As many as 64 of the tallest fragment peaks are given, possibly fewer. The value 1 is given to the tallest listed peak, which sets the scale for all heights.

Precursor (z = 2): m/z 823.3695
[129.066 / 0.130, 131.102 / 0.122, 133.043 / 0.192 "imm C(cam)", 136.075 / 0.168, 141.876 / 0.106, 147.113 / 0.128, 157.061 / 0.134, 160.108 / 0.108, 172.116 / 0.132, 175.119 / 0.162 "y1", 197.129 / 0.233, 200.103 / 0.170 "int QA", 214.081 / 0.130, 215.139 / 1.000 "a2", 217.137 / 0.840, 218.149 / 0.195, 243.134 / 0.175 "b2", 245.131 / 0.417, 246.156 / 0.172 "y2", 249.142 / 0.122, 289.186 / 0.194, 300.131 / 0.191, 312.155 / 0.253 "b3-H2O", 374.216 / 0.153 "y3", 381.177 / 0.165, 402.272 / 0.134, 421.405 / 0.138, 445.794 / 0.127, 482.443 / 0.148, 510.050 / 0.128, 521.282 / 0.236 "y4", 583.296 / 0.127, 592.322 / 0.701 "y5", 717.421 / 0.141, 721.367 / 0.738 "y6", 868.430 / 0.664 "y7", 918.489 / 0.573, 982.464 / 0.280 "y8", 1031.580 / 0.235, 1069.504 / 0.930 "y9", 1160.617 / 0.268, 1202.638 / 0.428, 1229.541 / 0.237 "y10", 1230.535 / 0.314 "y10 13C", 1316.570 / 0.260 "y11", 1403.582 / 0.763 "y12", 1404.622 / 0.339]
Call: EISSC(+57.02)SNFEAFQAR (0.99)
Formula: C69H104N20O25S; Error: +2.6 ppm; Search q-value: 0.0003

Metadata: The sample was digested using trypsin. Fragment spectra were generated by HCD and measured on Q Exactive HF.